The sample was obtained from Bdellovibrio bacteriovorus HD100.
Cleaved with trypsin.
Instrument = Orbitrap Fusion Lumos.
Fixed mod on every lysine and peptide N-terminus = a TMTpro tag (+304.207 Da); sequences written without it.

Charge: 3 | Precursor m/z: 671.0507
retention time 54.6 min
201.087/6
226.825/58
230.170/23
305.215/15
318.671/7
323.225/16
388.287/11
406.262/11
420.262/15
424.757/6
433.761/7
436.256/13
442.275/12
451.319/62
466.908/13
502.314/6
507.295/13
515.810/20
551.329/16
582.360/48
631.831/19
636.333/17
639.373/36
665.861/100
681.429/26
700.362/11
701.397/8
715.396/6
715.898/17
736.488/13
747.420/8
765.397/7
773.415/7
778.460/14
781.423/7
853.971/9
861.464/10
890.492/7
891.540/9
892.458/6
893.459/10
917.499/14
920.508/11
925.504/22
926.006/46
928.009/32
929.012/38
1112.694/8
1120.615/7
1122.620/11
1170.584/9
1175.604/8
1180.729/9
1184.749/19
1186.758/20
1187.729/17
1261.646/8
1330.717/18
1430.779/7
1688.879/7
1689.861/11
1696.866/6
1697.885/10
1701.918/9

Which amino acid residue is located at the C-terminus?
Lysine, K.

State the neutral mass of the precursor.
Using (m/z − 1.00728) × 3, the mass is 2010.130 Da.

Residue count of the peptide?
Length: 12 residues.

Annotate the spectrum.
y1 (451.319), y2 (582.360), y3 (681.429), b3++ (323.225), b5++ (442.275), b6++ (515.810), b7++ (551.329), b9 (1330.717), b9++ (665.861), b10++ (715.396), b5-NH3++ (433.761), b6-NH3++ (507.295), whole tag (305.215)

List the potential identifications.
RIAHTFANDVMK
ID confidence: confident

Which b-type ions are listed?
b3, b5, b6, b7, b9 and b10.

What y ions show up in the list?
y1, y2 and y3.